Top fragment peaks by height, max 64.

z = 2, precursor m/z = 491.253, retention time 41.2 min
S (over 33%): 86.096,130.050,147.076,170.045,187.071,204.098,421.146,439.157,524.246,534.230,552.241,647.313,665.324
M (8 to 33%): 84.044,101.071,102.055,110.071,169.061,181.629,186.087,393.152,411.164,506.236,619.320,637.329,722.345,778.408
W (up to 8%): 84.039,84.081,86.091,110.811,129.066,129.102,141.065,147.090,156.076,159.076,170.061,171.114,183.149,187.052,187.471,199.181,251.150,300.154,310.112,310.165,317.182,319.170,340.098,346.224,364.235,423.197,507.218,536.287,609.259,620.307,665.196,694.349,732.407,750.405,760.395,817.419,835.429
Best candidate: EGDHIIIGQ
Posterior probability: 95%
Modifications: none | Theoretical neutral mass: 980.4927 Da | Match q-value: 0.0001 | Observed mass: 980.491 Da
Annotation: {"147.08": "y1", "204.10": "y2", "317.18": "y3", "187.07": "b2", "439.16": "b4", "552.24": "b5", "665.32": "b6", "778.41": "b7", "835.43": "b8", "129.07": "y1-H2O", "130.05": "y1-NH3", "186.09": "y2-H2O", "300.15": "y3-NH3", "169.06": "b2-H2O", "421.15": "b4-H2O", "534.23": "b5-H2O", "647.31": "b6-H2O", "760.40": "b7-H2O", "817.42": "b8-H2O", "102.06": "a1", "159.08": "a2", "411.16": "a4", "524.25": "a5", "637.33": "a6", "171.11": "int(IG)", "251.15": "int(HI)", "310.11": "int(GDH)", "364.24": "int(HII)", "423.20": "int(GDHI)", "84.04": "immonium E-H2O", "86.10": "immonium L/I", "101.07": "immonium Q", "110.07": "immonium H"}

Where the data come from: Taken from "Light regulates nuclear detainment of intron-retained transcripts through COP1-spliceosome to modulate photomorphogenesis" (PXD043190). Sample origin: Arabidopsis thaliana. Proteolysis was carried out with trypsin. Spectra from Orbitrap Fusion, fragmentation method HCD.